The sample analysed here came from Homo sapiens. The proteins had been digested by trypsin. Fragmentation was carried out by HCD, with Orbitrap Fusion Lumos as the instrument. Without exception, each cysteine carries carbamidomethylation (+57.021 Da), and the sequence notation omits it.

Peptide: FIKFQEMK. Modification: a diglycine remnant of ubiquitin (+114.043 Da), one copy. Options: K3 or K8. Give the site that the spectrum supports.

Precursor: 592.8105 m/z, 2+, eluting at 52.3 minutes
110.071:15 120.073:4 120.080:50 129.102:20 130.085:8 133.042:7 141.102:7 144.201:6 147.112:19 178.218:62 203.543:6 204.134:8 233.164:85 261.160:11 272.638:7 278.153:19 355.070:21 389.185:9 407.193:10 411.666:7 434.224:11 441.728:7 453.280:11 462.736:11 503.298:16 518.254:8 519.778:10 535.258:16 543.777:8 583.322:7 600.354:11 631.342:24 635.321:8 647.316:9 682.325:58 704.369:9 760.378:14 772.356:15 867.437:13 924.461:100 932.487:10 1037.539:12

Take y1 at 147.112, y2 at 278.153 and y5 at 682.325: this evidence fits K3 and not K8. The site turns out to be K3: FIK[+114.0429]FQEMK.

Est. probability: 0.99
Matched peaks: 120.080 (F immonium) | 129.102 (y1-H2O) | 130.085 (y1-NH3) | 147.112 (y1) | 233.164 (a2) | 261.160 (b2) | 278.153 (y2) | 389.185 (y3-H2O) | 407.193 (y3) | 462.736 (y6++) | 503.298 (b3) | 535.258 (y4) | 647.316 (K[+114.0429]FQE internal) | 682.325 (y5) | 924.461 (y6) | 1037.539 (y7)